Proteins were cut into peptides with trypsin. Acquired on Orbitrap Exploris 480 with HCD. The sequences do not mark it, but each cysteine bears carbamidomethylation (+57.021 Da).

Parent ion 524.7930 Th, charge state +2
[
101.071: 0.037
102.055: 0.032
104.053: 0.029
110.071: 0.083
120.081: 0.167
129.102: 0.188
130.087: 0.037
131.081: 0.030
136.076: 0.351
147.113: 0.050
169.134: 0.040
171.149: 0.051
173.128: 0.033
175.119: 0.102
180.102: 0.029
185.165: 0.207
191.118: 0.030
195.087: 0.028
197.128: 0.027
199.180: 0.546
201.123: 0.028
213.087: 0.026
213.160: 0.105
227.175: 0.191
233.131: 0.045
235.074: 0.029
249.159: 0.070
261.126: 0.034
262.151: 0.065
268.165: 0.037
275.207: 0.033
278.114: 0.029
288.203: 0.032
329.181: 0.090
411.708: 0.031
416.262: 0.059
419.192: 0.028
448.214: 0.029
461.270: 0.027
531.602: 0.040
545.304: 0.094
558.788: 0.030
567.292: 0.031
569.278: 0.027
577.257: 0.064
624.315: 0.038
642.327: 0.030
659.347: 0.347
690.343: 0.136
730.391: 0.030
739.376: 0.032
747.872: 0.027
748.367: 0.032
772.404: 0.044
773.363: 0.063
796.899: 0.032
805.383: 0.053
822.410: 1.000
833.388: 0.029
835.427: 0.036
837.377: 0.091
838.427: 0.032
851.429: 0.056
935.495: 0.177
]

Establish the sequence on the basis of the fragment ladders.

The neutral mass of the precursor (m/z 524.7930, 2+) is 1047.571 Da.

y ions in order from the C-terminus, measured from water plus a proton (19.018):
y1 175.119: +156.101 = R
y2 288.203: +113.084 = L/I
y3 416.262: +128.059 = Q
y4 545.304: +129.042 = E
y5 659.347: +114.043 = N
y6 822.410: +163.063 = Y
y7 935.495: +113.085 = L/I
MH+ - last y ion: 113.08 = L/I

Match: LLYNEQLR, calculated mass 1047.571 Da. The masses do not tell L from I, so that choice is not read from the ladders.

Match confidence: almost certain, 99%
Ions assigned: y1 at 175.119 | y2 at 288.203 | y3 at 416.262 | y4 at 545.304 | y5 at 659.347 | y6 at 822.410 | y6^2+ at 411.708 | y7 at 935.495 | b2 at 227.175 | y5-NH3 at 642.327 | y6-NH3 at 805.383 | a2 at 199.180 | YN internal at 278.114 | Imm-Q at 101.071 | Imm-E at 102.055 | Imm-Y at 136.076